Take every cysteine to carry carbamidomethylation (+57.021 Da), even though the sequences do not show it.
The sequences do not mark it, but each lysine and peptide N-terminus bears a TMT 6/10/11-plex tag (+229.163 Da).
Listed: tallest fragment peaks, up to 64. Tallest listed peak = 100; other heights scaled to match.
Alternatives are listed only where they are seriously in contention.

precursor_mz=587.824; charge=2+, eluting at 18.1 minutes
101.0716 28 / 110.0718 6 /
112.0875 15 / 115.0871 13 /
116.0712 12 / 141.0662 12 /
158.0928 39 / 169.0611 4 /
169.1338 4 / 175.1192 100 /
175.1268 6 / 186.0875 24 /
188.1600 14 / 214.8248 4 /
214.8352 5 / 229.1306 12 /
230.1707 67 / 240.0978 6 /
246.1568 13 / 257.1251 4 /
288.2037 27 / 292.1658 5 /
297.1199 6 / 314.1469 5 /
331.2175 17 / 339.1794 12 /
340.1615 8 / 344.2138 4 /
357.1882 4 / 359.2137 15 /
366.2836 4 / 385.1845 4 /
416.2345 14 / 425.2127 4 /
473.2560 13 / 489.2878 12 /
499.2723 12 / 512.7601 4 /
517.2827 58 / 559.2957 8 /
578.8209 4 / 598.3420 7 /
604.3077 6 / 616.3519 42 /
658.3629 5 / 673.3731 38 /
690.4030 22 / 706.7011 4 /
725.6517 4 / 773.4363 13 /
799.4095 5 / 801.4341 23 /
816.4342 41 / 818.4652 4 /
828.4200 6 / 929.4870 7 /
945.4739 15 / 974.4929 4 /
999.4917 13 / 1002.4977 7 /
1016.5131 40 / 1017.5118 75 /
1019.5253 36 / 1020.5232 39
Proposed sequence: EGTVGQQAR
Posterior probability: 0.99
Modifications: only the fixed ones | Molecular formula: C45[13C]4H84N15[15N]O17 | Calculated mass: 1173.6305 Da | Intensity explained: 59% | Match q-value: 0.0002 | Protein's organism: Mus musculus | Precursor neutral mass: 1173.633 Da | Residues the ladder does not order: none
Peak assignments: y1 175.12 | whole tag 230.17 | b3 517.28 | b4 616.35 | y8 816.43 | y1-NH3 158.09 | b5 673.37 | Q immonium 101.07 | int GQ 186.09 | b6 801.43 | a1 331.22 | R-NH3 immonium 112.09 | b1 359.21 | b2 416.23 | y2 246.16 | a6 773.44 | a3 489.29 | b3-H2O 499.27 | y2-NH3 229.13 | y5 559.30 | b7 929.49 | b4-H2O 598.34 | y8-NH3 799.41 | int GQQ 314.15 | y6 658.36 | precursor-H2O²⁺ 578.82 | int QQ 257.13 | int GQQA 385.18 | y3-NH3 357.19

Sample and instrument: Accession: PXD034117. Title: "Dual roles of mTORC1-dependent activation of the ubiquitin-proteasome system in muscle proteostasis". organism=Mus musculus. Conditions of this sample: material: skeletal muscle. Enzyme used for proteolysis: trypsin. The mass spectrometer was Q Exactive HF.